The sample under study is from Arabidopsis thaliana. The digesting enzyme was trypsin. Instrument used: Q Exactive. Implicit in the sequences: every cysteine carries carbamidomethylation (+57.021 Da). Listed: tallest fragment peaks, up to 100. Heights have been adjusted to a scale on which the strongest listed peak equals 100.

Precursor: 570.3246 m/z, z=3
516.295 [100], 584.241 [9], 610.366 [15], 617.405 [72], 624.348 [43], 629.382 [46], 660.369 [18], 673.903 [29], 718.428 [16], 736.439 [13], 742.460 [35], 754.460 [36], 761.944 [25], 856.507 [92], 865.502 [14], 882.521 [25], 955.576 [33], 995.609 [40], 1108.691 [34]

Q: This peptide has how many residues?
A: Residue count: 14.

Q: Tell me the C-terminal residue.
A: Lysine, written K.

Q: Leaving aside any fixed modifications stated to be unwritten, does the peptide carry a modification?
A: No, there is none to report.

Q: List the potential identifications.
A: WSAQQLLQHPFILK (confidence 99%)

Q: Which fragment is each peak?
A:
mz,ion
617.405,y5
754.460,y6
882.521,y7
995.609,y8
1108.691,y9
718.428,y12(2+)
761.944,y13(2+)
865.502,y7-17
610.366,y10-17(2+)
Probably co-isolated: LAVNLIPFPR/2 at m/z 570.35, with y4 516.295, y5 629.382, y6 742.460, y7 856.507, y8 955.576